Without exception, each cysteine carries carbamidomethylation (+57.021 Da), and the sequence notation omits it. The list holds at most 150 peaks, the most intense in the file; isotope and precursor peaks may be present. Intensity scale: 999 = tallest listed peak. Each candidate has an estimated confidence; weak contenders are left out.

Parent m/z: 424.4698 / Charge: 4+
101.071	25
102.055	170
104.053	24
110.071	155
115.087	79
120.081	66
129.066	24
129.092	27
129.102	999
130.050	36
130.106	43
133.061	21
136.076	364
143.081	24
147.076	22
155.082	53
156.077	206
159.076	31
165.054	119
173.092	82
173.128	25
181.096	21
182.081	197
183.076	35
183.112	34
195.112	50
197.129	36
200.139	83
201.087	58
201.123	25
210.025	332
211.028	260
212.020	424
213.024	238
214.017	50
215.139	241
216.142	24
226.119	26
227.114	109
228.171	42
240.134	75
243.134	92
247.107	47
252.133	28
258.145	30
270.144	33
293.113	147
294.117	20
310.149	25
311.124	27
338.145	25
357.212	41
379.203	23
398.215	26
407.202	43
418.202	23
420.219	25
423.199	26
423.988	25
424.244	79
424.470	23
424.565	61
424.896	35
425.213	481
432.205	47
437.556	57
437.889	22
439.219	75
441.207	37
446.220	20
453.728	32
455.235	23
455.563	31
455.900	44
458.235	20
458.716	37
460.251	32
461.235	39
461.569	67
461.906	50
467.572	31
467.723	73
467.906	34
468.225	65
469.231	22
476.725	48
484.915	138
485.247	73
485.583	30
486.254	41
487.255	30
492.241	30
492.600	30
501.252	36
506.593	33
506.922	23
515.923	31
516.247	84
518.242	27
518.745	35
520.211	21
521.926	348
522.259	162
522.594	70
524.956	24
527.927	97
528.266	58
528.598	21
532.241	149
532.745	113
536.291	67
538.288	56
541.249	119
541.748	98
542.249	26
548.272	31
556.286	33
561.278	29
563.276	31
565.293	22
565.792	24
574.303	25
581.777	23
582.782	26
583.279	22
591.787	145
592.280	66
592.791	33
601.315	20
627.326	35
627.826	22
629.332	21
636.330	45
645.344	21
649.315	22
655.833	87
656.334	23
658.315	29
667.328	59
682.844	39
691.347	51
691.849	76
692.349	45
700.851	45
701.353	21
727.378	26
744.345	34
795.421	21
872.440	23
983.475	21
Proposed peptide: IEAAKSGNEKEVKEY
Match confidence: 99%
Modifications: none | Elemental formula: C73H119N19O27 | Monoisotopic mass: 1693.8523 Da | Precursor error: -1.3 ppm | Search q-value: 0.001 | Precursor neutral mass: 1693.850 Da | Residues whose order the peaks leave open: G7-E9
Marked peaks:
102.055	E immonium
136.076	Y immonium
182.081	y1
215.139	a2
216.142	a2 iso1
243.134	b2
293.113	y2-H2O
294.117	y2-H2O iso1
311.124	y2
357.212	int KEV
398.215	y6++
420.219	precursor-NH3++++
424.470	precursor++++
437.556	y11+++
437.889	y11+++ iso1
439.219	y3
453.728	y7-H2O++
461.235	y12+++
484.915	y13+++
485.247	y13+++ iso1
485.583	y13+++ iso2
486.254	int EKEV
527.927	y14+++
528.266	y14+++ iso1
528.598	y14+++ iso2
538.288	y4
548.272	y9++
582.782	y10-H2O++
583.279	y10-H2O++ iso1
591.787	y10++
649.315	y5-H2O
655.833	y11++
656.334	y11++ iso1
667.328	y5
682.844	y12-NH3++
691.347	y12++
691.849	y12++ iso1
692.349	y12++ iso2
795.421	y6

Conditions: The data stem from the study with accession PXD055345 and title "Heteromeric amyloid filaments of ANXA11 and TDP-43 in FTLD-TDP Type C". organism=Homo sapiens. Conditions of this sample: material: prefrontal cortex, sarkosyl-insoluble filament extract; clinical group: FTLD-TDP type C; extract: sarkosyl-insoluble, chymotrypsin digest; fraction: 1. The proteins underwent chymotrypsin digestion. Fragment spectra were generated by HCD and measured on Q Exactive Plus.